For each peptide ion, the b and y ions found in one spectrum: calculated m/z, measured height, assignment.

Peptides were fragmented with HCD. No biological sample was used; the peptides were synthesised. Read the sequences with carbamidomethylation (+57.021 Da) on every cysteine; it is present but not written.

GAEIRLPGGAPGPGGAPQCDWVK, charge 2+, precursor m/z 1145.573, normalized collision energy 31
{147.113, 116} (y1)
{246.181, 217} (y2)
{258.108, 101} (b3)
{432.261, 419} (y3)
{527.294, 249} (b5)
{547.287, 101} (y4)
{640.378, 294} (b6)
{707.318, 149} (y5)
{851.473, 140} (b9)
{922.510, 999} (b10)
{932.429, 612} (y7)
{1017.023, 270} (y20++)
{1072.521, 104} (b22++)
{1076.585, 233} (b12)
{1081.544, 218} (y21++)
{1117.510, 154} (y10)
{1214.562, 124} (y11)
{1230.659, 98} (b14)
{1287.680, 164} (b15)
{1358.718, 783} (b16)
{1368.636, 520} (y13)
{1650.769, 134} (y17)
{1858.886, 196} (b20)

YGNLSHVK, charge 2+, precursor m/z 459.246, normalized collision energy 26
{147.113, 179} (y1)
{221.092, 430} (b2)
{246.181, 126} (y2)
{292.182, 6} (y5++)
{335.135, 309} (b3)
{336.659, 14} (b6++)
{349.203, 136} (y6++)
{377.714, 178} (y7++)
{383.240, 111} (y3)
{386.193, 5} (b7++)
{448.219, 33} (b4)
{470.272, 476} (y4)
{535.251, 12} (b5)
{583.356, 283} (y5)
{672.310, 73} (b6)
{697.399, 506} (y6)
{754.421, 999} (y7)
{771.378, 96} (b7)

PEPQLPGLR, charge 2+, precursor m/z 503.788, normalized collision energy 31
{175.119, 37} (y1)
{227.103, 394} (b2)
{324.155, 6} (b3)
{342.214, 8} (y6++)
{345.224, 13} (y3)
{390.740, 999} (y7++)
{442.277, 312} (y4)
{452.214, 14} (b4)
{555.361, 166} (y5)
{565.298, 17} (b5)
{683.420, 81} (y6)
{780.473, 854} (y7)
{909.515, 54} (y8)